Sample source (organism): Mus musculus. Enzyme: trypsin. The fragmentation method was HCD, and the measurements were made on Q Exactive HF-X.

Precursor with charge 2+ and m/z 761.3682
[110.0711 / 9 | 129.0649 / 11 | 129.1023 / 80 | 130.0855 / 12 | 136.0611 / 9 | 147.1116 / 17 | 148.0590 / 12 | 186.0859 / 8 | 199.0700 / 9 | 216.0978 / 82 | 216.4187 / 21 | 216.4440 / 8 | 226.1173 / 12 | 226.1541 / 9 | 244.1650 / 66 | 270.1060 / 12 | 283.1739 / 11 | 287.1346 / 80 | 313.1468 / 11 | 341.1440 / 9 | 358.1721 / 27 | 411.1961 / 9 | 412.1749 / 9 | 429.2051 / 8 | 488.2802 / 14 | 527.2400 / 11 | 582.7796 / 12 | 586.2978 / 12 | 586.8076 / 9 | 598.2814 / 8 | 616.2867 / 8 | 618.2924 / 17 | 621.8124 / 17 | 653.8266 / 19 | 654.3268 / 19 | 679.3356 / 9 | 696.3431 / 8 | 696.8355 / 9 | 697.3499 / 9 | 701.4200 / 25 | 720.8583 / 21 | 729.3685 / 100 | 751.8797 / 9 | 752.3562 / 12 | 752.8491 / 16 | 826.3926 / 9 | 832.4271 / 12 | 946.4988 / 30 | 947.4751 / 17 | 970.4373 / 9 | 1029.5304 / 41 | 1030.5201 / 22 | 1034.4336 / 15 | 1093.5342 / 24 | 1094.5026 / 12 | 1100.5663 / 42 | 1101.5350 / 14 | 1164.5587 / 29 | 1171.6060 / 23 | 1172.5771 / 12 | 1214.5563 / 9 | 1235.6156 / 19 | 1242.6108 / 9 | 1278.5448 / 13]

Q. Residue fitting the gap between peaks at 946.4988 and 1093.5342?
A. For a gap of 147.0354, the match is methionine (M) with oxidation, with residue mass 147.0354.

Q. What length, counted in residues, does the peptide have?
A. The peptide is 14 residues long.

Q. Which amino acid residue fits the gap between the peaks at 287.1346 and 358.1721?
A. They sit 71.0375 apart, and that matches alanine (A) (residue mass 71.0371).

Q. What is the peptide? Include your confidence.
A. TNAAAM(+15.99)NMGRPFPK
Confidence: probable, 95%
Other possibilities: -

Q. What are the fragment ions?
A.
- 129.1023: y1-H2O
- 130.0855: y1-NH3
- 147.1116: y1
- 186.0859: internal NA
- 199.0700: b2-NH3
- 216.0978: b2
- 226.1541: y2-H2O
- 244.1650: y2
- 270.1060: b3-NH3
- 287.1346: b3
- 341.1440: b4-NH3
- 358.1721: b4
- 411.1961: b5-H2O
- 412.1749: b5-NH3
- 429.2051: b5
- 488.2802: y4
- 582.7796: y10²⁺
- 653.8266: y12²⁺
- 654.3268: y12²⁺ M+1
- 701.4200: y6
- 729.3685: prec-CH4SO²⁺
- 752.3562: prec-H2O²⁺
- 752.8491: prec-NH3²⁺
- 946.4988: y8
- 1029.5304: y9-CH4SO
- 1034.4336: b10
- 1093.5342: y9
- 1100.5663: y10-CH4SO
- 1164.5587: y10
- 1171.6060: y11-CH4SO
- 1235.6156: y11

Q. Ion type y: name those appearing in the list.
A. y1, y2, y4, y6, y8, y9, y10, y11 and y12.

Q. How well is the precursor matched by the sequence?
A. The m/z should be 761.3687 in theory, so the error is -0.6 ppm.

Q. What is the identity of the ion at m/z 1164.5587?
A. The peak at m/z 1164.5587 is assigned to y10, which represents the last 10 residues (AMNMGRPFPK), charge 1+.

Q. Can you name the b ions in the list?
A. b2, b3, b4, b5 and b10.